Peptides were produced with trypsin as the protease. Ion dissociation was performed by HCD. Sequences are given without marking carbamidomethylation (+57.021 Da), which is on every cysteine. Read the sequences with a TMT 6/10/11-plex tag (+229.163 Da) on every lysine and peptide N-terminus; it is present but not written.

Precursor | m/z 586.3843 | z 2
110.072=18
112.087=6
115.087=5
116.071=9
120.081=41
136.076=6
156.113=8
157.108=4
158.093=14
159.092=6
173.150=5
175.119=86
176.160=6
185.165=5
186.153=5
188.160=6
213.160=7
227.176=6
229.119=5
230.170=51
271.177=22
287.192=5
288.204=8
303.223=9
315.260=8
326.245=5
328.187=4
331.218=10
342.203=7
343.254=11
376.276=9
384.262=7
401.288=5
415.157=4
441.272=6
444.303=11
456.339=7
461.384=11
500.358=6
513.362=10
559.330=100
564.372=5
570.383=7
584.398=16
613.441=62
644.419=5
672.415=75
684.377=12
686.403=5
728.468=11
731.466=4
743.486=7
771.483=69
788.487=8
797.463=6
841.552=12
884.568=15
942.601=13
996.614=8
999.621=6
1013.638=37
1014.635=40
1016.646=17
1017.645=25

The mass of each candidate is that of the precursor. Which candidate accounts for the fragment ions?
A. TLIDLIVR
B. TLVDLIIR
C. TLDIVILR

C: TLDIVILR. Matching the b and y ions to the spectrum gives 7 for A, 9 for B and 13 for C.

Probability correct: 99%
Fragment matches: 175.12 y1, 288.20 y2, 401.29 y3, 500.36 y4, 613.44 y5, 728.47 y6, 841.55 y7, 331.22 b1, 444.30 b2, 559.33 b3, 672.42 b4, 771.48 b5, 884.57 b6, 157.11 y1-H2O, 158.09 y1-NH3, 271.18 y2-NH3, 384.26 y3-NH3, 303.22 a1, 644.42 a4, 743.49 a5, 185.17 internal-IV-CO, 213.16 internal-IV, 227.18 internal-IL, 229.12 internal-LD, 326.25 internal-IVI, 328.19 internal-DIV, 342.20 internal-LDI, 441.27 internal-LDIV, 112.09 immonium R-NH3, 230.17 tag ion